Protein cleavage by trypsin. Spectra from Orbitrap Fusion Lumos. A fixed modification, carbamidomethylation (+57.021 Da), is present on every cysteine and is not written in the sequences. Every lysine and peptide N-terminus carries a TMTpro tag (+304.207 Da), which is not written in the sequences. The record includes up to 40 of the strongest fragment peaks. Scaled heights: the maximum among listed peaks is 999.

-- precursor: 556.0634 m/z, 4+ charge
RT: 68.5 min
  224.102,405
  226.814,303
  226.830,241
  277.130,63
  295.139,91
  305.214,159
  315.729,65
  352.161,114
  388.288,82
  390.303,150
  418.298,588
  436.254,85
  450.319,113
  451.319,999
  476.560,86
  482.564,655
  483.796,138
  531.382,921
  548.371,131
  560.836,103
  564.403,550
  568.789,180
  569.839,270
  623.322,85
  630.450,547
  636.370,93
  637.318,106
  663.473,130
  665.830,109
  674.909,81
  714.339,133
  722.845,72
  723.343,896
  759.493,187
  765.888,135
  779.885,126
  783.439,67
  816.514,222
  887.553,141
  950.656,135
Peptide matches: {"MVTFHTN[Deamidated]HGDIVIK": "95%"}
Molecular formula: C88[13C]14H163N21[15N]4O27S | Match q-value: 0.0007 | Precursor neutral mass: 2220.224 Da
Peak labels:
451.319 y1 +K
564.403 y2 +I
663.473 y3 +V
436.254 b1 +M
636.370 b3 +VT
783.439 b4 +F
568.789 b7 2+ +HTN[Deamidated]
637.318 b8 2+ +H
665.830 b9 2+ +G
723.343 b10 2+ +D
482.564 b10 3+
779.885 b11 2+ +I
714.339 b10-H2O 2+
305.214 cleaved tag